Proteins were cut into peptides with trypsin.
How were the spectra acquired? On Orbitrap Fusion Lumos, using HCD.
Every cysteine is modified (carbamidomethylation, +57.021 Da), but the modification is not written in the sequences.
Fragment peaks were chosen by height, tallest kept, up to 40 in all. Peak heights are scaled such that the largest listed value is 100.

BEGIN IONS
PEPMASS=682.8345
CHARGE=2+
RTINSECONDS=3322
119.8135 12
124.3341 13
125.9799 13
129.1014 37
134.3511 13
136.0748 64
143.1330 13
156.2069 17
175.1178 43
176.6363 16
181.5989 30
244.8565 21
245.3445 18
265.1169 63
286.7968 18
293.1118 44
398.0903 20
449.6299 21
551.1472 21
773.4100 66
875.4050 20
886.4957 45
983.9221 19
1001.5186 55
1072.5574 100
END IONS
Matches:
#1 YEADLDELQIR 0.99
Monoisotopic mass: 1363.6620 Da
Explained intensity: 60%
Cleavages seen: 5 of 10
Neutral mass: 1363.654 Da
Stretches of unproven order: Y1-E2, D6-I10
Matched peaks: y1 (175.1178); y6 (773.4100); y7 (886.4957); y8 (1001.5186); y9 (1072.5574); b2 (293.1118); a2 (265.1169); Imm-Y (136.0748)